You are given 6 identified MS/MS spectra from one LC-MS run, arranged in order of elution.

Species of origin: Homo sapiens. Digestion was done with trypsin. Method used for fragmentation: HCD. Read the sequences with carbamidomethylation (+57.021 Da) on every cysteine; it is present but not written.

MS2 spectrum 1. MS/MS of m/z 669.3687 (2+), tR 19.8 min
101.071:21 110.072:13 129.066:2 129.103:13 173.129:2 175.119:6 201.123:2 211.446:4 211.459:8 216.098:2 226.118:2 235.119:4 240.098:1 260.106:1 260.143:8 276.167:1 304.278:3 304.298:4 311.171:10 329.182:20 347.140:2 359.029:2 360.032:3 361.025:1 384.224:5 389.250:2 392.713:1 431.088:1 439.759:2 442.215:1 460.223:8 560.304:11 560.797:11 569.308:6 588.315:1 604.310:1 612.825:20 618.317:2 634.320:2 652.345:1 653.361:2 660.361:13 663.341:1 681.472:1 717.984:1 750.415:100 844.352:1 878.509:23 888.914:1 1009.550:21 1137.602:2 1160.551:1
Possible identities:
- LSQMKPTYLTR | 99%
Elemental formula: C59H100N16O17S | Intensity explained: 79% | Backbone bonds with an ion: 9 of 10 | Protein match: Kelch-like protein 11 (KLHL11, Q9NVR0) | Organism: Homo sapiens | Measured neutral mass: 1336.723 Da | Order taken from the database: T7-Y8
Ion assignments:
101.071 21 imm Q
110.072 13 none
129.066 2 none
129.103 13 none
173.129 2 a2
175.119 6 y1
201.123 2 b2
211.446 4 none
211.459 8 none
216.098 2 SQ internal
226.118 2 none
235.119 4 none
240.098 1 none
260.106 1 QM internal
260.143 8 MK internal
276.167 1 y2
304.278 3 none
304.298 4 none
311.171 10 b3-H2O
329.182 20 b3
347.140 2 SQM internal
359.029 2 none
360.032 3 none
361.025 1 none
384.224 5 none
389.250 2 y3
392.713 1 none
431.088 1 none
439.759 2 y7 2+
442.215 1 b4-H2O
460.223 8 b4
560.304 11 y9-H2O 2+
560.797 11 y9-NH3 2+
569.308 6 y9 2+
588.315 1 b5
604.310 1 y10-NH3 2+
612.825 20 y10 2+
618.317 2 none
634.320 2 none
652.345 1 none
653.361 2 y5
660.361 13 precursor-H2O 2+
663.341 1 none
681.472 1 none
717.984 1 none
750.415 100 y6
844.352 1 none
878.509 23 y7
888.914 1 none
1009.550 21 y8
1137.602 2 y9
1160.551 1 none

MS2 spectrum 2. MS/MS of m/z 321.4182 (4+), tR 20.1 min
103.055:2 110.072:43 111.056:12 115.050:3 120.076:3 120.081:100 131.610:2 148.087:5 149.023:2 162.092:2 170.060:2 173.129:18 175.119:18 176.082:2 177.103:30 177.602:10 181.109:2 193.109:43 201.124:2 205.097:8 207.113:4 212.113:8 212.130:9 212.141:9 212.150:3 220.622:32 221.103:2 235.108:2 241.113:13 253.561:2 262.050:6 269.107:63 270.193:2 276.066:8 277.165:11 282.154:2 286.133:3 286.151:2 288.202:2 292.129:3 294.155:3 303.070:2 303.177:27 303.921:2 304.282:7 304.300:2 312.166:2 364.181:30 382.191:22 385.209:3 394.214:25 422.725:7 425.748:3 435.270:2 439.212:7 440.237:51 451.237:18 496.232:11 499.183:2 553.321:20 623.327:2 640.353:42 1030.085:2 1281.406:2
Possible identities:
- HMIGGFSLHQR | 99%
Elemental formula: C56H87N19O14S | Intensity explained: 79% | Backbone bonds with an ion: 9 of 10 | Protein match: Zinc finger protein 445 (ZNF445, P59923) | Organism: Homo sapiens | Measured neutral mass: 1281.644 Da | Order taken from the database: H1-M2
Ion assignments:
103.055 2 none
110.072 43 imm H
111.056 12 none
115.050 3 GG internal
120.076 3 none
120.081 100 imm F
131.610 2 none
148.087 5 none
149.023 2 none
162.092 2 none
170.060 2 none
173.129 18 SL-CO internal
175.119 18 y1
176.082 2 none
177.103 30 GF-CO internal
177.602 10 none
181.109 2 none
193.109 43 none
201.124 2 SL internal
205.097 8 GF internal
207.113 4 FS-CO internal
212.113 8 none
212.130 9 none
212.141 9 none
212.150 3 none
220.622 32 y3 2+
221.103 2 none
235.108 2 FS internal
241.113 13 a2
253.561 2 none
262.050 6 none
269.107 63 b2
270.193 2 none
276.066 8 none
277.165 11 y4 2+
282.154 2 y7 3+
286.133 3 none
286.151 2 y2-NH3
288.202 2 none
292.129 3 GFS internal
294.155 3 none
303.070 2 none
303.177 27 y2
303.921 2 none
304.282 7 none
304.300 2 none
312.166 2 y5-NH3 2+
364.181 30 b3-H2O
382.191 22 b3
385.209 3 y6-H2O 2+
394.214 25 y6 2+
422.725 7 y7 2+
425.748 3 none
435.270 2 none
439.212 7 b4
440.237 51 y3
451.237 18 y8 2+
496.232 11 b5
499.183 2 none
553.321 20 y4
623.327 2 y5-NH3
640.353 42 y5
1030.085 2 none
1281.406 2 none

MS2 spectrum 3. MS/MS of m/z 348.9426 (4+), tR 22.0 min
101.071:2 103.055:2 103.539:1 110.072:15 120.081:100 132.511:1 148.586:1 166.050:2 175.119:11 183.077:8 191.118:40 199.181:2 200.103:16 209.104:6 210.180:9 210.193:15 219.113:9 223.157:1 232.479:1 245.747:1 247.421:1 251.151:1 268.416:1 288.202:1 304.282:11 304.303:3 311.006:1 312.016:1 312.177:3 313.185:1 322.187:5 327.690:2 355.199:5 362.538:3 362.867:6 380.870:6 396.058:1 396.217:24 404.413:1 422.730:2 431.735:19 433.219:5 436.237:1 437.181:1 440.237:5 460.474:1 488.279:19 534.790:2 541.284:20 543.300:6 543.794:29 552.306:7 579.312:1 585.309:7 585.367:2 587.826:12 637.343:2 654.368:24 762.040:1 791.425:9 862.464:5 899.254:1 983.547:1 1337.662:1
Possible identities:
- AFAQIAHLTQHR | 99%
Elemental formula: C62H97N21O16 | Intensity explained: 80% | Backbone bonds with an ion: 10 of 11 | Protein match: Zinc finger protein 835 (ZNF835, Q9Y2P0) | Organism: Homo sapiens | Measured neutral mass: 1391.741 Da | Order taken from the database: A1-F2
Ion assignments:
101.071 2 imm Q
103.055 2 none
103.539 1 none
110.072 15 imm H
120.081 100 imm F
132.511 1 none
148.586 1 none
166.050 2 none
175.119 11 y1
183.077 8 none
191.118 40 a2
199.181 2 none
200.103 16 AQ internal
209.104 6 AH internal
210.180 9 none
210.193 15 none
219.113 9 b2
223.157 1 HL-CO internal
232.479 1 none
245.747 1 none
247.421 1 none
251.151 1 HL internal
268.416 1 none
288.202 1 none
304.282 11 none
304.303 3 none
311.006 1 none
312.016 1 none
312.177 3 y2
313.185 1 AQI internal
322.187 5 IAH internal
327.690 2 y5 2+
355.199 5 none
362.538 3 none
362.867 6 none
380.870 6 none
396.058 1 none
396.217 24 y6 2+
404.413 1 none
422.730 2 y7-H2O 2+
431.735 19 y7 2+
433.219 5 none
436.237 1 none
437.181 1 none
440.237 5 y3
460.474 1 none
488.279 19 y8 2+
534.790 2 none
541.284 20 y4
543.300 6 y9-H2O 2+
543.794 29 y9-NH3 2+
552.306 7 y9 2+
579.312 1 y10-NH3 2+
585.309 7 b6-NH3
585.367 2 none
587.826 12 y10 2+
637.343 2 y5-NH3
654.368 24 y5
762.040 1 none
791.425 9 y6
862.464 5 y7
899.254 1 none
983.547 1 none
1337.662 1 none

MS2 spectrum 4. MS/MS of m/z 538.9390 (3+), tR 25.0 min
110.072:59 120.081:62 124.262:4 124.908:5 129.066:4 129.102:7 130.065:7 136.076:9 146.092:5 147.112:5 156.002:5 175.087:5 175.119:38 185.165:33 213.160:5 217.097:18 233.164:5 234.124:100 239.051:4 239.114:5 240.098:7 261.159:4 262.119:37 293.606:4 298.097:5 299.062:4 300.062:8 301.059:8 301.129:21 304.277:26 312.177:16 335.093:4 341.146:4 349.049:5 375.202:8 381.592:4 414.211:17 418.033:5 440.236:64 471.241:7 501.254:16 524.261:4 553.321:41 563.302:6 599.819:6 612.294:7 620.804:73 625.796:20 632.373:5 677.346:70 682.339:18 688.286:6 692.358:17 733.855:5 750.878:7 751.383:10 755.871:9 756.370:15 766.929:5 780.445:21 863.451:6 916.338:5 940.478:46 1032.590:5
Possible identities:
- NFIYHCNLIQHR | 99%
Elemental formula: C72H107N23O18S | Intensity explained: 67% | Backbone bonds with an ion: 9 of 11 | Protein match: Zinc finger and SCAN domain-containing protein 23 (ZSCAN23, Q3MJ62) | Organism: Homo sapiens | Measured neutral mass: 1613.795 Da | Order taken from the database: Y4-H5, N7-L8
Ion assignments:
110.072 59 imm H
120.081 62 imm F
124.262 4 none
124.908 5 none
129.066 4 none
129.102 7 none
130.065 7 none
136.076 9 imm Y
146.092 5 none
147.112 5 none
156.002 5 none
175.087 5 none
175.119 38 y1
185.165 33 none
213.160 5 none
217.097 18 none
233.164 5 FI-CO internal
234.124 100 a2
239.051 4 none
239.114 5 none
240.098 7 none
261.159 4 FI internal
262.119 37 b2
293.606 4 none
298.097 5 HC internal
299.062 4 none
300.062 8 none
301.059 8 none
301.129 21 YH internal
304.277 26 none
312.177 16 y2
335.093 4 none
341.146 4 none
349.049 5 none
375.202 8 b3
381.592 4 none
414.211 17 IYH internal
418.033 5 none
440.236 64 y3
471.241 7 none
501.254 16 none
524.261 4 none
553.321 41 y4
563.302 6 none
599.819 6 none
612.294 7 y9-NH3 2+
620.804 73 y9 2+
625.796 20 none
632.373 5 none
677.346 70 y10 2+
682.339 18 none
688.286 6 none
692.358 17 none
733.855 5 none
750.878 7 y11 2+
751.383 10 y11 2+ isotope
755.871 9 none
756.370 15 none
766.929 5 none
780.445 21 y6
863.451 6 none
916.338 5 none
940.478 46 y7
1032.590 5 none

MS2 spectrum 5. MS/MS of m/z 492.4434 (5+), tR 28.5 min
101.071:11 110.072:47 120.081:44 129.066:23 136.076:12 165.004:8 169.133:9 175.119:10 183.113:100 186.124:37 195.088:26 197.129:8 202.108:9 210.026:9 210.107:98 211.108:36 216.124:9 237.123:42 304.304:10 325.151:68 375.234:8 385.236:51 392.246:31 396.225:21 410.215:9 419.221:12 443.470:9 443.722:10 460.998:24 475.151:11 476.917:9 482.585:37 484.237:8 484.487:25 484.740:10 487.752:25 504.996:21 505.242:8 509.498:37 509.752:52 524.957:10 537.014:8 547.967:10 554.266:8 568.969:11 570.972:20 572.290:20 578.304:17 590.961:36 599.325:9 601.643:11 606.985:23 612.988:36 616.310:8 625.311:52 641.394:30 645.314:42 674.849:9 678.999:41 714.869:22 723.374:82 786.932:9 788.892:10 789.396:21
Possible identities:
- (-17.03)-QVNVTYGHMPVFQHHTSHTVR | 99%
Elemental formula: C109H160N34O30S | Intensity explained: 49% | Backbone bonds with an ion: 14 of 20 | Protein match: Zinc finger protein 565 (ZNF565, Q8N9K5) | Organism: Homo sapiens | Measured neutral mass: 2457.181 Da | Order taken from the database: Q1-V2, G7-H8, F12-Q13, H15-T16, S17-H18, T19-V20
Ion assignments:
101.071 11 imm Q
110.072 47 imm H
120.081 44 imm F
129.066 23 none
136.076 12 imm Y
165.004 8 none
169.133 9 PV-CO internal
175.119 10 y1
183.113 100 a2
186.124 37 none
195.088 26 GH internal
197.129 8 PV internal
202.108 9 none
210.026 9 none
210.107 98 none
211.108 36 b2
216.124 9 none
237.123 42 none
304.304 10 none
325.151 68 b3
375.234 8 y3
385.236 51 none
392.246 31 none
396.225 21 none
410.215 9 y7-H2O 2+
419.221 12 y7 2+
443.470 9 none
443.722 10 none
460.998 24 none
475.151 11 none
476.917 9 none
482.585 37 y12 3+
484.237 8 none
484.487 25 none
484.740 10 none
487.752 25 y8 2+
504.996 21 none
505.242 8 none
509.498 37 none
509.752 52 none
524.957 10 none
537.014 8 none
547.967 10 none
554.266 8 none
568.969 11 none
570.972 20 none
572.290 20 none
578.304 17 none
590.961 36 y15 3+
599.325 9 y5
601.643 11 none
606.985 23 none
612.988 36 none
616.310 8 y10-H2O 2+
625.311 52 y10 2+
641.394 30 none
645.314 42 y16 3+
674.849 9 y11 2+
678.999 41 y17 3+
714.869 22 y12-NH3 2+
723.374 82 y12 2+
786.932 9 none
788.892 10 y13 2+
789.396 21 none

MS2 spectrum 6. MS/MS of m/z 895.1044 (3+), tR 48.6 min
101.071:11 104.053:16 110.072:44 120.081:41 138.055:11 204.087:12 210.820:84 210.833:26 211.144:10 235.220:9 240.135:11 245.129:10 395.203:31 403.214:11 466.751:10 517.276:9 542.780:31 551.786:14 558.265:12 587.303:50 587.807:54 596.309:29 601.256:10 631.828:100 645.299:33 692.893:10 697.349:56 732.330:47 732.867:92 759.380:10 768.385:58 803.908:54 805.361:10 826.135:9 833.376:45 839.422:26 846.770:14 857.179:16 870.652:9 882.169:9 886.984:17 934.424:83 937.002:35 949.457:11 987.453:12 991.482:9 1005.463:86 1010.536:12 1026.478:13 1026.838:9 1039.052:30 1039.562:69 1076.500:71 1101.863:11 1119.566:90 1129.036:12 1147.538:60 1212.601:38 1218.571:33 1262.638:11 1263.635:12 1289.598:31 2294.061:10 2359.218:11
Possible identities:
- HLLPNSGAAATSAAMAAAAATTSSYYGR with an M+1 precursor | 90%
Elemental formula: C114H180N34O39S | Intensity explained: 61% | Backbone bonds with an ion: 15 of 27 | Protein match: RNA-binding protein 4B (RBM4B, Q9BQ04) | Organism: Homo sapiens | Measured neutral mass: 2682.291 Da (M+1 peak) | Order taken from the database: H1-A10, S12-A13, Y26-R28
Ion assignments:
101.071 11 none
104.053 16 imm M
110.072 44 imm H
120.081 41 none
138.055 11 none
204.087 12 none
210.820 84 none
210.833 26 none
211.144 10 LP internal
235.220 9 none
240.135 11 none
245.129 10 none
395.203 31 y3
403.214 11 none
466.751 10 b10 2+
517.276 9 b11 2+
542.780 31 none
551.786 14 b12-H2O 2+
558.265 12 y4
587.303 50 b13-H2O 2+
587.807 54 b13-H2O 2+ isotope
596.309 29 b13 2+
601.256 10 none
631.828 100 b14 2+
645.299 33 y5
692.893 10 none
697.349 56 b15 2+
732.330 47 y6
732.867 92 b16 2+
759.380 10 b17-H2O 2+
768.385 58 b17 2+
803.908 54 b18 2+
805.361 10 none
826.135 9 none
833.376 45 y7
839.422 26 b19 2+
846.770 14 none
857.179 16 none
870.652 9 none
882.169 9 none
886.984 17 none
934.424 83 y8
937.002 35 none
949.457 11 none
987.453 12 y9-H2O
991.482 9 none
1005.463 86 y9
1010.536 12 none
1026.478 13 none
1026.838 9 none
1039.052 30 none
1039.562 69 none
1076.500 71 y10
1101.863 11 none
1119.566 90 none
1129.036 12 none
1147.538 60 y11
1212.601 38 none
1218.571 33 y12
1262.638 11 b14
1263.635 12 b14 isotope
1289.598 31 none
2294.061 10 none
2359.218 11 none